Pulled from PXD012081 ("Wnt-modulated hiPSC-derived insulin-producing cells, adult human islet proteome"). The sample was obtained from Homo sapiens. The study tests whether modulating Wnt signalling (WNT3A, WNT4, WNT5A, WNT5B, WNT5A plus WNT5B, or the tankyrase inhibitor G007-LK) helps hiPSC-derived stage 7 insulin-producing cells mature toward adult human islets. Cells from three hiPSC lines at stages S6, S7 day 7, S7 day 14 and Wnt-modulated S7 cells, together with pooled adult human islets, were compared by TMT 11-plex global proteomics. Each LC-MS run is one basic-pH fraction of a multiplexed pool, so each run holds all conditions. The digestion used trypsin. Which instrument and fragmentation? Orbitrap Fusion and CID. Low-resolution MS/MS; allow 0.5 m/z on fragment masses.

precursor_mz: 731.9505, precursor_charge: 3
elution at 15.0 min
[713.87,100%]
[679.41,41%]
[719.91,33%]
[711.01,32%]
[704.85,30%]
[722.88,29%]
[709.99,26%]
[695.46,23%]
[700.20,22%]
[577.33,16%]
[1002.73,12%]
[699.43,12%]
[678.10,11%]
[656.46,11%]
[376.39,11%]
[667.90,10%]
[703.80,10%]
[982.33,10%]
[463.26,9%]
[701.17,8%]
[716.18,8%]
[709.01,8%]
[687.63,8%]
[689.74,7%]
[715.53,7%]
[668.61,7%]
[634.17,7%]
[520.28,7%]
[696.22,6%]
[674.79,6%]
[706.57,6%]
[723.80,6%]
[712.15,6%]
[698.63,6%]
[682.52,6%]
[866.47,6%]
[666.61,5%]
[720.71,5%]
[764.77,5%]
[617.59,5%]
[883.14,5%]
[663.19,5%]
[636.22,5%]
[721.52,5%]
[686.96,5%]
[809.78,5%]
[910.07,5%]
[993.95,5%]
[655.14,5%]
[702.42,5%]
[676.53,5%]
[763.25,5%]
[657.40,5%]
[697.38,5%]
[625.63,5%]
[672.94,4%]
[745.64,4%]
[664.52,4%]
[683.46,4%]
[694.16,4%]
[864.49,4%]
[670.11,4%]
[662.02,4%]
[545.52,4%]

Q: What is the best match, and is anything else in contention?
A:
#1 [+42.0106]-M[+15.9949]DC[+57.0215]SNGC[+57.0215]SAEC[+57.0215]TGEGGSK[+229.1629] (confidence 99%)

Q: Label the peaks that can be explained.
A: {"y1+": 376.39, "y2+": 463.26, "y3+": 520.28, "y4+ or y9++": 577.33, "y11++": 656.46, "b12++": 716.18, "y6+": 763.25, "y7+": 864.49, "b7+": 883.14, "y17++": 1002.73}

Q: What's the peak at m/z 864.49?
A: At m/z 864.49: y7+, corresponding to the last 7 residues (TGEGGSK), charge 1+.